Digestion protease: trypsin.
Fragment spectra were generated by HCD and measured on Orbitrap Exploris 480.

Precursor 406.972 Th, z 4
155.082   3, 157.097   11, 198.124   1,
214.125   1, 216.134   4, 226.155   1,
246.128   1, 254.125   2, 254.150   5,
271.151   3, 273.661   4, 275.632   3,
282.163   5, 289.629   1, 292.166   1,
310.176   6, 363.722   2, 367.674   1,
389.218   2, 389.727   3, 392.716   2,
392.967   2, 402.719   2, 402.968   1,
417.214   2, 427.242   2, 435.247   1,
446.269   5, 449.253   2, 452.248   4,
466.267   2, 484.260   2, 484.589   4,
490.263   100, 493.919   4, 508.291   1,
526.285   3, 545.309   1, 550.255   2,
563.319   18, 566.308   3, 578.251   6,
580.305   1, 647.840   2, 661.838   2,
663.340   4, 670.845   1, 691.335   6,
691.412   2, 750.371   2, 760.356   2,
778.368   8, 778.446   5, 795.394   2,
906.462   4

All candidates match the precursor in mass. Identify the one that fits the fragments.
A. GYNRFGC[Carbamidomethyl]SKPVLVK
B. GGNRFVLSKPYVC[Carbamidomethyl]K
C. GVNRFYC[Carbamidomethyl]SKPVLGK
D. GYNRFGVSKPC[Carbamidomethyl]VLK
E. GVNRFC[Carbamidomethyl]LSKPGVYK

Best fit: E

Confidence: 99%
Labelled peaks: internal PG 155.082 | b2 157.097 | internal SK-H2O 198.124 | b4 2+ 214.125 | internal SK 216.134 | internal KP 226.155 | internal PGV 254.150 | internal NR 271.151 | y5 2+ 282.163 | y2-H2O 292.166 | y2 310.176 | b6 2+ 367.674 | y7 2+ 389.727 | y13 4+ 392.716 | y13 4+ iso1 392.967 | prec-NH3 4+ 402.719 | prec-NH3 4+ iso1 402.968 | internal PGVY 417.214 | b4 427.242 | y8 2+ 446.269 | y11 3+ 452.248 | y4 466.267 | y12 3+ 490.263 | y9 2+ 526.285 | y5 563.319 | internal NRFC[Carbamidomethyl] 578.251 | b10 2+ 580.305 | y6 691.412 | y7 778.446